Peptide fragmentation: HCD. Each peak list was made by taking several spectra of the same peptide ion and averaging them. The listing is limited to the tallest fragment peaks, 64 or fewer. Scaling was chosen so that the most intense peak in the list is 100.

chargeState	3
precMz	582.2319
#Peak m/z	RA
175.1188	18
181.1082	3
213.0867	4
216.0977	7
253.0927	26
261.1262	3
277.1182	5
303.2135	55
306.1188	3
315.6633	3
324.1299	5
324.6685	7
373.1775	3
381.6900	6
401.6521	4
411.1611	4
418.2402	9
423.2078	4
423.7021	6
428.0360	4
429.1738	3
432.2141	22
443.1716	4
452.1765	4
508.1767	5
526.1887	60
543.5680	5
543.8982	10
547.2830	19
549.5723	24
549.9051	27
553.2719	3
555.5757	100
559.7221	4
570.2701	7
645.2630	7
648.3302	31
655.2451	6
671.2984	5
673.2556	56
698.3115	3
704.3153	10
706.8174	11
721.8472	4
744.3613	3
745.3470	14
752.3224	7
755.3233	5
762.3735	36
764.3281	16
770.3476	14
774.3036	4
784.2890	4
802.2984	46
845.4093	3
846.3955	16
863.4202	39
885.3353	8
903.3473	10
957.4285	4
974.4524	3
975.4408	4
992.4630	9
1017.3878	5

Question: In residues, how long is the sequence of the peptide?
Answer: Its length is 14 residues.

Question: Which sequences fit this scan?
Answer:
#1 HDAS[Phospho]DFETNTEDKR (secure, 98%)

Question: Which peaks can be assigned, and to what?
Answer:
| m/z | ion |
|---|---|
| 175.1188 | y(1) |
| 216.0977 | TN internal |
| 253.0927 | b(2) |
| 277.1182 | FE internal |
| 303.2135 | y(2) |
| 306.1188 | b(3)-H2O |
| 315.6633 | y(5)-H2O^2 |
| 324.1299 | b(3) |
| 324.6685 | y(5)^2 |
| 373.1775 | y(6)-NH3^2 |
| 381.6900 | y(6)^2 |
| 418.2402 | y(3) |
| 423.2078 | y(7)-H2O^2 |
| 423.7021 | y(7)-NH3^2 |
| 432.2141 | y(7)^2 |
| 443.1716 | b(8)-H3PO4^2 |
| 508.1767 | b(5)-H3PO4 |
| 547.2830 | y(4) |
| 549.5723 | precursor-H3PO4^3 |
| 549.9051 | precursor-H3PO4^3 isotope |
| 570.2701 | y(9)^2 |
| 648.3302 | y(5) |
| 655.2451 | b(6)-H3PO4 |
| 744.3613 | y(6)-H2O |
| 745.3470 | y(6)-NH3 |
| 755.3233 | y(13)-H3PO4^2 |
| 762.3735 | y(6) |
| 784.2890 | b(7)-H3PO4 |
| 845.4093 | y(7)-H2O |
| 846.3955 | y(7)-NH3 |
| 863.4202 | y(7) |
| 885.3353 | b(8)-H3PO4 |
| 974.4524 | y(8)-H2O |
| 975.4408 | y(8)-NH3 |
| 992.4630 | y(8) |